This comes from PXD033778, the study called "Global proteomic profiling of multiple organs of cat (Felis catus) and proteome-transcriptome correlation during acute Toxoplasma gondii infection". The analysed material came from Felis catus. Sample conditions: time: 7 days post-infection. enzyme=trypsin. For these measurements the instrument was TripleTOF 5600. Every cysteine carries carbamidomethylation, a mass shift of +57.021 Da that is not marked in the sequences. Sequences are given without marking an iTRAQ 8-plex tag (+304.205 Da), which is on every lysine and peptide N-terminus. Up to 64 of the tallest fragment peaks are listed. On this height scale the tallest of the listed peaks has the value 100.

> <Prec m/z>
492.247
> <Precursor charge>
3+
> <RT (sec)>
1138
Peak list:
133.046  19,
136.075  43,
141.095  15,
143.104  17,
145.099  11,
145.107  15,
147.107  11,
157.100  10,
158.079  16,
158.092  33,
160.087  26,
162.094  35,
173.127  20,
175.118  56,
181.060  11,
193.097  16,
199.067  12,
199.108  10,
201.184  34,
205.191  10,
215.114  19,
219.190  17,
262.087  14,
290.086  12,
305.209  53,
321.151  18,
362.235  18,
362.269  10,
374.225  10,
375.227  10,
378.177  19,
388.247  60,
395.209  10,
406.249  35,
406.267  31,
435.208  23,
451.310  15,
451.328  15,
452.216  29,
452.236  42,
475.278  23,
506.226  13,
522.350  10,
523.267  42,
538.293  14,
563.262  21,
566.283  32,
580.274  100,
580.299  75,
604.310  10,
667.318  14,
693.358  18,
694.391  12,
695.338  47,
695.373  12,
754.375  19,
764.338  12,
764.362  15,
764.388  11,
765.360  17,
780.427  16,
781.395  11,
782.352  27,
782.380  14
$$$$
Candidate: TCESLGAGGYR
Conf.: very strong, 99%
Lower-ranked matches: none
Mods: only the fixed ones
Theoretical neutral mass: 1473.7189 Da
Matched intensity: 43%
Cleavages seen: 9 of 10
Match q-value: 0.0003
Source protein: Heparan sulfate proteoglycan 2 (HSPG2, A0ABI8AJX6)
Position in protein: 1644-1654
Precursor neutral mass: 1473.719 Da
Order not fixed by the main ion series: G9-Y10
Peak labels: 175.12 y1 +R, 395.21 y3 +GY, 452.22 y4 +G, 523.27 y5 +A, 580.27 y6 +G, 693.36 y7 +L, 406.27 b1 +T, 566.28 b2 +C, 695.34 b3 +E, 782.35 b4 +S, 158.09 y1-NH3, 321.15 y2-NH3, 378.18 y3-NH3, 506.23 y5-NH3, 563.26 y6-NH3, 764.36 b4-H2O, 538.29 a2, 667.32 a3, 136.08 Imm-Y, 305.21 whole tag